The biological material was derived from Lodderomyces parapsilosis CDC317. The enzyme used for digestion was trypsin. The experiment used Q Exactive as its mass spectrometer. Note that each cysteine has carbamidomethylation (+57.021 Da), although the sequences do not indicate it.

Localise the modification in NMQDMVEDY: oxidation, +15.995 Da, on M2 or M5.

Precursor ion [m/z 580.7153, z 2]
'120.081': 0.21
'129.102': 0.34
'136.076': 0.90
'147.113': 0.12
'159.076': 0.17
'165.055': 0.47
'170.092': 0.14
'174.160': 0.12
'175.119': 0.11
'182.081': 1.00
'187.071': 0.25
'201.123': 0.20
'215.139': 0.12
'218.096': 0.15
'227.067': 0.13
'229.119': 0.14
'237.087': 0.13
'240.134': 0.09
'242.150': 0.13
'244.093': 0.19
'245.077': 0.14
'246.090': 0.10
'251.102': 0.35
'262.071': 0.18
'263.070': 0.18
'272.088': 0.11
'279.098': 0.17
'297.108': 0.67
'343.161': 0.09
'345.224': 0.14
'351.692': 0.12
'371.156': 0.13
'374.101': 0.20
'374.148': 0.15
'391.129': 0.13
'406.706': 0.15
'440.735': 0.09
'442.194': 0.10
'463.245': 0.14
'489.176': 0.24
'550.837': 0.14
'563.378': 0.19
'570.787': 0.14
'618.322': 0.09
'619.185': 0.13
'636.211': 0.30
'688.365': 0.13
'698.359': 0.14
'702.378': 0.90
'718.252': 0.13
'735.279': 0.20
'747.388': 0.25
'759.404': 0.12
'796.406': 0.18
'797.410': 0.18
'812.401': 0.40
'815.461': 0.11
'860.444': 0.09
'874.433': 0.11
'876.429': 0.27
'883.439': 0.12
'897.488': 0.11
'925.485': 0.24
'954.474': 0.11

M5 is the site: NMQDM(+15.99)VEDY. The evidence from b2 at 246.090, b3 at 374.148 and b4 at 489.176 fits M5 and not M2.

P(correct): 0.99
Peak labels: 182.081 -> y1 | 297.108 -> y2 | 246.090 -> b2 | 374.148 -> b3 | 489.176 -> b4 | 636.211 -> b5 | 735.279 -> b6 | 279.098 -> y2-H2O | 619.185 -> b5-NH3 | 718.252 -> b6-NH3 | 218.096 -> a2 | 391.129 -> int(QDM(+15.99)) | 136.076 -> imm(Y)